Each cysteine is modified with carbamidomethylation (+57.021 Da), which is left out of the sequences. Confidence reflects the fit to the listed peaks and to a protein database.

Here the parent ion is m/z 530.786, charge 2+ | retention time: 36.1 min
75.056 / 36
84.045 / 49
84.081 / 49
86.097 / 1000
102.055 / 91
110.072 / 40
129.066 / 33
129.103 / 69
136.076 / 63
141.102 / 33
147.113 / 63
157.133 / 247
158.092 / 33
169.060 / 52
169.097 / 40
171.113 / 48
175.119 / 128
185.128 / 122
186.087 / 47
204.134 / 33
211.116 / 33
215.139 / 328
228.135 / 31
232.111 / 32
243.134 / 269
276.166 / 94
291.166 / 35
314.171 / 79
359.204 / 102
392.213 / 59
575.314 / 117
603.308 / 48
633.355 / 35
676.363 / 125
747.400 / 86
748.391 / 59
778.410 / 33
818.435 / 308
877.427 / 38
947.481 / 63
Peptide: IEAATGIETR
Confidence: confident
PTMs: none
Molecular formula: C44H77N13O17
Intensity explained: 66%
Bond coverage: 7 of 9
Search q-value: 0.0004
Measured neutral mass: 1059.557 Da
Stretches of unproven order: G6-E8
Annotated peaks: {"175.119": "y1", "276.166": "y2", "575.314": "y5", "676.363": "y6", "747.400": "y7", "818.435": "y8", "947.481": "y9", "243.134": "b2", "314.171": "b3", "158.092": "y1-NH3", "215.139": "a2", "171.113": "internal GI", "84.045": "E-H2O immonium", "86.097": "L/I immonium", "102.055": "E immonium"}

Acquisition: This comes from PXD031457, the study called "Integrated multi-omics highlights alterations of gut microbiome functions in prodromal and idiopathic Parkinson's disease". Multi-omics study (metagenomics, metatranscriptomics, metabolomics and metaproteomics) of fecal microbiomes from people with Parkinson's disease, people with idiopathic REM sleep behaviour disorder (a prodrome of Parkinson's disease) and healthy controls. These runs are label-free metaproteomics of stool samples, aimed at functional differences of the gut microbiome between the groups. Fecal proteins reduced (DTT), alkylated (iodoacetamide), SP3 bead clean-up, trypsin digestion, two peptide elution fractions; nanoLC on Acclaim PepMap C18 coupled via TriVersa NanoMate to Q Exactive HF, full MS 350-1550 m/z at 120,000 resolution, label-free. Recorded for this sample: organism: human gut metagenome; material: feces. The proteins were cleaved with trypsin. Instrument of acquisition: Q Exactive HF.